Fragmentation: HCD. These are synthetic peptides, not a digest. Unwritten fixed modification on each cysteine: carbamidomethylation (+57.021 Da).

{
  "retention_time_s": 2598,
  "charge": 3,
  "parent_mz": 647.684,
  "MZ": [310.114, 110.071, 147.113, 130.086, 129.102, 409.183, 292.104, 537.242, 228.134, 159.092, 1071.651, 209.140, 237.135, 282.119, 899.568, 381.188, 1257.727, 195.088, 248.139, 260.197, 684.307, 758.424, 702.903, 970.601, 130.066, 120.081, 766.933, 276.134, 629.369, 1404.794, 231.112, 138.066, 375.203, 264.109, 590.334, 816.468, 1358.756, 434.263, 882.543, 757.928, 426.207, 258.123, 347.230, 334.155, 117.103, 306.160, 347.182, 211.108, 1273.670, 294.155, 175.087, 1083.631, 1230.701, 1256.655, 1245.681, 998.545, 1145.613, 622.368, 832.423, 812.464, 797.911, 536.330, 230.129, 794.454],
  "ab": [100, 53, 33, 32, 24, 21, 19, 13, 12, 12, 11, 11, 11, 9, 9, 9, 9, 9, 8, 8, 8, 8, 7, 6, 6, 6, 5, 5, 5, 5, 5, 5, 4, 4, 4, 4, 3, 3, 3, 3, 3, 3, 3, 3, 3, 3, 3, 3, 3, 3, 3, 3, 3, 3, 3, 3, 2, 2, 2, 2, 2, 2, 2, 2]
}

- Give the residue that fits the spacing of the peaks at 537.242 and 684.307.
  They sit 147.065 apart, and that matches phenylalanine (F) (residue mass 147.068).

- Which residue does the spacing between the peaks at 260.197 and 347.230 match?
  The gap comes to 87.033. The residue that fits is serine (S), residue mass 87.032.

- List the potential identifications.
  DGHVQFWTAPRVLSSLK (0.99)

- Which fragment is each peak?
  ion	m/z
y1	147.113
y2	260.197
y3	347.230
y4	434.263
y8	899.568
y9	970.601
y10	1071.651
y10++	536.330
y11	1257.727
y11++	629.369
y12	1404.794
y12++	702.903
y13++	766.933
y14++	816.468
y15+++	590.334
b3	310.114
b4	409.183
b5	537.242
b6	684.307
b14++	797.911
y1-H2O	129.102
y1-NH3	130.086
y8-NH3	882.543
y13-H2O++	757.928
y13-NH3++	758.424
b3-H2O	292.104
b15-H2O++	832.423
a3	282.119
a4	381.188
int GH	195.088
int HV-CO	209.140
int VQ	228.134
int HV	237.135
int QF-CO	248.139
int QF	276.134
int GHV	294.155
int FW-CO	306.160
int FW	334.155
int VQF	375.203
H immonium	110.071
F immonium	120.081
W immonium	159.092